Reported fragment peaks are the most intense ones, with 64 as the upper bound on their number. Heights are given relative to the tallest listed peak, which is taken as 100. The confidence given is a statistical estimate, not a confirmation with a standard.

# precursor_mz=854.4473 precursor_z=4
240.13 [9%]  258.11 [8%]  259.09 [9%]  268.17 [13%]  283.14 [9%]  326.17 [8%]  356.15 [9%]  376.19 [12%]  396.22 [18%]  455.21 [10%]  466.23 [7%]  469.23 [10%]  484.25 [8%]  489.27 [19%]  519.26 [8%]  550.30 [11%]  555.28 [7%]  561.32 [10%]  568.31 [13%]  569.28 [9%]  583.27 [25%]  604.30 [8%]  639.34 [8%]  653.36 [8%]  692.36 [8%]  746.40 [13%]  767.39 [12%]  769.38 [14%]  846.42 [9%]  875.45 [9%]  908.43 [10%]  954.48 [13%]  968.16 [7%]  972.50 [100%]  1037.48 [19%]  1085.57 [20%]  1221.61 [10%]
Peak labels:
internal AAP: 240.13
internal EE: 259.09
internal APV: 268.17
internal PEE: 356.15
y4: 376.19
internal LPEE: 469.23
y5: 489.27
internal PVAQTA: 568.31
internal PEELN: 583.27
b6: 653.36
y8: 746.40
b7: 767.39
y9: 875.45
y10-H2O: 954.48
y10: 972.50
y11: 1085.57
b11: 1221.61
Top candidate: ALPEELNPVEEVASAAAAPVAQTAIPEGTVIGDGK - 0.90
PTMs: none; Chemical formula: C149H244N38O53; Error: +1.0 ppm; Backbone bonds with an ion: 9 of 34; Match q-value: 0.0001

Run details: The sample comes from Streptococcus pneumoniae TIGR4. The sample: strain: TIGR4; material: purified 70S ribosome; extract: in-gel trypsin digest, three gel slices. Protein cleavage by trypsin. Acquisition instrument: Q Exactive HF.